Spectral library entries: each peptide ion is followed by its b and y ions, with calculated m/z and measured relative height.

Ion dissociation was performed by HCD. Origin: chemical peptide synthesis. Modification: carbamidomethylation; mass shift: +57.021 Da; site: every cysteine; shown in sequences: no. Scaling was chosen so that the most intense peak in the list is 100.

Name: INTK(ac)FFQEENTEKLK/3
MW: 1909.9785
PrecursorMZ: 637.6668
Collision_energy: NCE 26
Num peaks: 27
147.113 4 y1
228.134 21 b2
260.197 4 y2
329.182 3 b3
366.716 2 y6(2+)
388.292 4 y3
431.237 3 y7(2+)
495.759 2 y8(2+)
499.287 2 b4
517.334 2 y4
559.788 3 y9(2+)
618.382 4 y5
633.322 12 y10(2+)
646.356 5 b5
706.856 29 y11(2+)
732.425 9 y6
791.909 24 y12(2+)
793.424 3 b6
842.433 100 y13(2+)
861.468 9 y7
882.944 2 b14(2+)
899.455 69 y14(2+)
921.483 1 b7
990.510 10 y8
1118.569 5 y9
1265.637 5 y10
1412.706 6 y11

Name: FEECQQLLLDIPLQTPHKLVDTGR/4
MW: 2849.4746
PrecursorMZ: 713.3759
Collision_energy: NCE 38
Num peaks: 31
175.119 13 y1
232.140 4 y2
277.118 25 b2
333.188 100 y3
394.735 2 y7(2+)
406.161 15 b3
448.215 18 y4
463.264 16 y8(2+)
487.944 6 y13(3+)
511.791 22 y9(2+)
547.283 19 y5
562.315 7 y10(2+)
566.192 10 b4
626.344 11 y11(2+)
660.367 39 y6
682.886 17 y12(2+)
694.250 13 b5
731.412 90 y13(2+)
787.954 9 y14(2+)
788.462 32 y7
822.309 31 b6
845.468 4 y15(2+)
902.010 3 y16(2+)
925.521 12 y8
935.393 22 b7
1022.574 85 y9
1048.477 5 b8
1123.622 21 y10
1251.680 9 y11
1364.765 5 y12
1461.817 10 y13

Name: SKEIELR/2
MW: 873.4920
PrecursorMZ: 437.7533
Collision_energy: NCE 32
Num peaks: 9
175.119 14 y1
216.134 16 b2
288.203 27 y2
345.177 9 b3
394.237 9 y6(2+)
417.246 13 y3
530.330 40 y4
659.372 100 y5
787.467 2 y6

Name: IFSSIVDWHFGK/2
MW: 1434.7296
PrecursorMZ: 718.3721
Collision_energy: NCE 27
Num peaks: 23
147.113 4 y1
204.134 13 y2
261.160 64 b2
348.192 16 b3
351.203 21 y3
435.224 12 b4
488.262 19 y4
501.264 3 y8(2+)
544.780 7 y9(2+)
548.308 7 b5
588.296 36 y10(2+)
647.376 2 b6
661.830 35 y11(2+)
674.341 29 y5
762.403 3 b7
789.368 42 y6
888.436 76 y7
1001.520 25 y8
1085.542 5 b9
1088.552 30 y9
1175.584 100 y10
1232.610 4 b10
1322.653 11 y11

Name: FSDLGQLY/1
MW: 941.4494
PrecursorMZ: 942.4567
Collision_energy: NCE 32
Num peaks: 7
182.081 36 y1
235.108 19 b2
295.165 23 y2
350.135 100 b3
463.219 28 b4
520.240 19 b5
648.299 18 b6

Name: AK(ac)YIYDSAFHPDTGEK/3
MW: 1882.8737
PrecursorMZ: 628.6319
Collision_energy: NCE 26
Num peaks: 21
147.113 2 y1
242.150 47 b2
333.177 1 y3
392.185 3 y7(2+)
405.213 16 b3
434.225 8 y4
501.238 1 y9(2+)
518.297 3 b4
544.754 7 y10(2+)
602.267 8 y11(2+)
646.304 22 y6
683.799 44 y12(2+)
740.341 39 y13(2+)
783.363 9 y7
821.873 100 y14(2+)
906.926 1 y15(2+)
930.432 6 y8
1001.469 3 y9
1088.501 5 y10
1203.528 5 y11
1366.591 8 y12

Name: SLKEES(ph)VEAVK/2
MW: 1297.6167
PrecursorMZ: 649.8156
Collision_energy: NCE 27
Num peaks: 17
147.113 54 y1
201.123 12 b2
246.181 15 y2
317.218 17 y3
329.218 8 b3
458.261 22 b4
545.329 12 y5
549.758 100 y9(2+)
587.304 12 b5
606.300 15 y10(2+)
712.328 16 y6
841.370 6 y7
970.413 20 y8
982.413 9 b8
1053.450 13 b9
1098.508 22 y9
1152.518 17 b10

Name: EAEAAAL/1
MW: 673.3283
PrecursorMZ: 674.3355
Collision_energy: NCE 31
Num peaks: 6
201.087 100 b2
203.139 28 y2
330.130 71 b3
401.167 43 b4
472.204 34 b5
543.241 24 b6

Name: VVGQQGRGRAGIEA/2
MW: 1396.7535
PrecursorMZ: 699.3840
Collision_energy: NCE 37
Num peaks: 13
199.144 82 b2
219.098 15 y2
256.166 15 b3
384.224 21 b4
469.768 46 b9(2+)
533.797 13 b11(2+)
590.339 16 b12(2+)
600.316 18 y12(2+)
649.850 19 y13(2+)
654.860 100 b13(2+)
673.363 38 y7
725.405 18 b7
1199.624 13 y12

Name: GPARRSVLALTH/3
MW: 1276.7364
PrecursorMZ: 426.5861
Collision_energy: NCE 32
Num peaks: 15
155.081 2 b2
156.077 100 y1
257.124 13 y2
269.664 3 b5(2+)
313.180 3 b6(2+)
362.714 2 b7(2+)
370.208 3 y3
382.220 1 b4
419.256 8 b8(2+)
454.775 47 b9(2+)
511.317 40 b10(2+)
554.330 6 y5
561.841 42 b11(2+)
562.338 23 y10(2+)
908.542 2 b9

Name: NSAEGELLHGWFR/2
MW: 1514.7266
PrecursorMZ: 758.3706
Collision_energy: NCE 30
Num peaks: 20
175.119 43 y1
202.082 57 b2
273.119 36 b3
322.187 16 y2
402.162 12 b4
508.267 6 y3
557.793 16 y9(2+)
565.288 82 y4
588.226 6 b6
622.315 16 y10(2+)
657.833 29 y11(2+)
701.349 23 y12(2+)
702.347 100 y5
815.431 57 y6
928.515 41 y7
951.453 17 b9
1057.558 17 y8
1114.579 68 y9
1243.622 46 y10
1314.659 17 y11

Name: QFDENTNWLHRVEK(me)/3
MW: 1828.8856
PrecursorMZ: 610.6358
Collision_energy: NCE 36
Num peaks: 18
161.128 72 y1
290.171 31 y2
341.703 27 y5(2+)
389.239 26 y3
398.245 29 y6(2+)
491.285 40 y7(2+)
545.341 41 y4
548.307 32 y8(2+)
598.830 64 y9(2+)
655.852 63 y10(2+)
682.399 100 y5
720.373 47 y11(2+)
777.887 70 y12(2+)
795.484 71 y6
851.421 16 y13(2+)
981.563 29 y7
1095.606 16 y8
1196.653 5 y9

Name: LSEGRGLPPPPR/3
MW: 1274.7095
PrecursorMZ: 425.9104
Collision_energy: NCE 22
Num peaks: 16
201.123 11 b2
233.642 6 y4(2+)
272.172 1 y2
282.169 81 y5(2+)
357.201 15 b7(2+)
369.224 16 y3
405.727 25 b8(2+)
454.253 4 b9(2+)
466.277 49 y4
473.783 11 y9(2+)
538.304 66 y10(2+)
563.330 40 y5
581.820 100 y11(2+)
600.310 7 b6
713.394 57 b7
810.447 1 b8